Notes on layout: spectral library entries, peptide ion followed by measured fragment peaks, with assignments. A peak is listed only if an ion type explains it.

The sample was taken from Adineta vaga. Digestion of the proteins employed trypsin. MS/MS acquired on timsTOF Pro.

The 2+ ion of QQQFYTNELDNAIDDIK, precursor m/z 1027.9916
260.197 : 77 y2 / 367.172 : 80 b3-H2O / 368.157 : 538 b3-NH3 / 385.185 : 185 b3
490.255 : 346 y4 / 515.226 : 495 b4-NH3 / 532.248 : 304 b4 / 603.333 : 167 y5
674.370 : 311 y6 / 678.289 : 256 b5-NH3 / 695.320 : 100 b5 / 788.416 : 409 y7
903.444 : 188 y8 / 1016.526 : 242 y9 / 1018.983 : 999 parent-H2O^2 / 1022.422 : 136 b8-NH3
1145.564 : 139 y10 / 1259.608 : 123 y11 / 1360.642 : 108 y12
How sure: very high

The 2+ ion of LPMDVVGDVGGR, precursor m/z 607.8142
289.166 : 32 y3 / 342.189 : 38 b3 / 344.128 : 172 int(PMD) / 371.205 : 39 y4-NH3
388.232 : 125 y4 / 443.198 : 253 int(PMDV) / 457.212 : 150 b4 / 503.262 : 82 y5
542.265 : 111 y6-H2O / 551.273 : 651 y11^2 / 556.277 : 135 b5 / 560.281 : 768 y6
598.816 : 43 parent-H2O^2 / 659.349 : 999 y7 / 758.417 : 442 y8 / 827.402 : 50 b8
873.443 : 821 y9 / 1004.487 : 568 y10 / 1101.534 : 90 y11 / 1102.544 : 94 y11 M+1
How sure: very high